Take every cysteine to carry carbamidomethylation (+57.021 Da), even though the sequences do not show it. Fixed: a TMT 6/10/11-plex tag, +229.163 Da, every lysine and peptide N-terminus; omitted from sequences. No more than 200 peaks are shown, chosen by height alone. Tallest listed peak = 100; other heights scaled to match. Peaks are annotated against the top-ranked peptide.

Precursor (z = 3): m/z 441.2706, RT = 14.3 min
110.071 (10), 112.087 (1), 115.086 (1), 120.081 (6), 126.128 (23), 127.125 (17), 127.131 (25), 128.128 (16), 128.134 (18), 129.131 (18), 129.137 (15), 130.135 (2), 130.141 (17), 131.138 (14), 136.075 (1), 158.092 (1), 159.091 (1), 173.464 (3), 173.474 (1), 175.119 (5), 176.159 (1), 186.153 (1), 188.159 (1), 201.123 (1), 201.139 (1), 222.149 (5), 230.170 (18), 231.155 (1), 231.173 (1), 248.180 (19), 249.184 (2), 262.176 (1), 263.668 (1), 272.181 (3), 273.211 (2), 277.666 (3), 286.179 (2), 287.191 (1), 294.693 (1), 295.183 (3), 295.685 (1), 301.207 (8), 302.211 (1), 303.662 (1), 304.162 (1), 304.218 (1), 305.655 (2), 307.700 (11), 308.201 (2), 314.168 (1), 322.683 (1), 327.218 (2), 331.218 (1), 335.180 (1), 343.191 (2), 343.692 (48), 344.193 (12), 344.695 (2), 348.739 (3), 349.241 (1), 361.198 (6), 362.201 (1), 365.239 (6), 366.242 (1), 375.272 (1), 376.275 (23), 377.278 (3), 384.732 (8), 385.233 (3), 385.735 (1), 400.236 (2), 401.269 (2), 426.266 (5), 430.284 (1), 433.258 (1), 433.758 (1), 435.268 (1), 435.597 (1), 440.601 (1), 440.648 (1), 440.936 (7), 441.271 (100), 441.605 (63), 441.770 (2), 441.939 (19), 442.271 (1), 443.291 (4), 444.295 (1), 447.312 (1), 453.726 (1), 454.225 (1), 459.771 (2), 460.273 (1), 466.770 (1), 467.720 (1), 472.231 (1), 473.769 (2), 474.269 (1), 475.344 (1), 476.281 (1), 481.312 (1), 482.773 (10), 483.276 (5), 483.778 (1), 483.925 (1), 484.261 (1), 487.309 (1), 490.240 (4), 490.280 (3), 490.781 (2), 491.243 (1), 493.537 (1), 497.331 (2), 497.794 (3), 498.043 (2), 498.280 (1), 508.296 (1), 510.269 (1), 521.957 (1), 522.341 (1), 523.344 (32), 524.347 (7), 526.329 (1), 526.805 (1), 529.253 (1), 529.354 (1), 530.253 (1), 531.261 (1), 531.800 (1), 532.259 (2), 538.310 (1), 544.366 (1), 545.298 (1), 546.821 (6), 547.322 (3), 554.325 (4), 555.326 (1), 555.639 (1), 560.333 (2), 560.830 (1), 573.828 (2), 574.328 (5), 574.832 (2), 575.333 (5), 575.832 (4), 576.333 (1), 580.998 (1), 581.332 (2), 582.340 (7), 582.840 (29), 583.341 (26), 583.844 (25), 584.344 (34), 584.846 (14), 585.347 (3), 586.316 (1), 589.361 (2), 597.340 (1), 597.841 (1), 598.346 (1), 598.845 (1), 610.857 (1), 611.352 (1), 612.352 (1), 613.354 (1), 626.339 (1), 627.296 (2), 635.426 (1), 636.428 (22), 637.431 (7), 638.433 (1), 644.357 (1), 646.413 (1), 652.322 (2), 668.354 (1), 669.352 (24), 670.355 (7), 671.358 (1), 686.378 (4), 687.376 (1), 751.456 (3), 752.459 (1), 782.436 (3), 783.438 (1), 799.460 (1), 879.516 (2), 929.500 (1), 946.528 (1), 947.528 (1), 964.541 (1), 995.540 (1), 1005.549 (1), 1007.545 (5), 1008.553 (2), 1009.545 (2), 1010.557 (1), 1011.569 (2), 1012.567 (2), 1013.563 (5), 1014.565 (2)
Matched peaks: y1 +K 376.275; y2 +F 523.344; y2++ 262.176; y3 +I 636.428; y4 +D 751.456; y5 +Q 879.516; b1 +G 287.191; b2 +R 443.291; b2++ 222.149; b3++ +Q 286.179; b4 +D 686.378; b4++ 343.692; b5 +I 799.460; b5++ 400.236; b6 +F 946.528; b6++ 473.769; b2-NH3 426.266; b3-NH3 554.325; b3-NH3++ 277.666; b4-NH3 669.352; b4-NH3++ 335.180; b5-NH3 782.436; b6-NH3 929.500; prec-H2O+++ 435.268; prec-NH3+++ 435.597; prec+++ 441.271; imm(R-NH3) 112.087; imm(F) 120.081; intact tag 230.170; reporter 126.128; reporter 127.125; reporter 127.131; reporter 128.128; reporter 128.134; reporter 129.131; reporter 129.137; reporter 130.135; reporter 130.141; reporter 131.138; intact tag 13C 231.173; b4++ 13C 344.193; b4++ 13C2 344.695; y1 13C 377.278; prec+++ 13C 441.605; prec+++ 13C2 441.939; prec+++ 13C3 442.271; b2 13C 444.295; b6++ 13C 474.269; y2 13C 524.347; b3-NH3 13C 555.326; y3 13C 637.431; y3 13C2 638.433; b4-NH3 13C 670.355; b4-NH3 13C2 671.358; b4 13C 687.376; y4 13C 752.459; b5-NH3 13C 783.438; b6 13C 947.528
Leading candidate: GRQDIFK
Certainty: 0.99
Mods: only the fixed ones
Precursor mass error: -1.5 ppm
Matched intensity: 59%
Cleavages seen: 6 of 6
Protein: Mitochondrial respiratory chain complexes assembly protein rca1-like protein (CTHT_0029080, G0S820)
Measured neutral mass: 1320.790 Da

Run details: The sample was obtained from Thermochaetoides thermophila. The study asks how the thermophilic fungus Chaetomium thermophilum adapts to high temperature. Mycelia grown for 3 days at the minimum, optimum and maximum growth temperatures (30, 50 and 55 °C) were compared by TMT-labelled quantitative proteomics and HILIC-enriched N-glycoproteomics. Conditions of this sample: strain: CGMCC 3.17990; material: mycelium; medium: CCM medium; time: 3 days growth; temperature: 30, 50 and 55 °C mixed in one TMT set; fraction: 15. Protease for the digest: trypsin. Recorded with HCD fragmentation (instrument: Q Exactive Plus).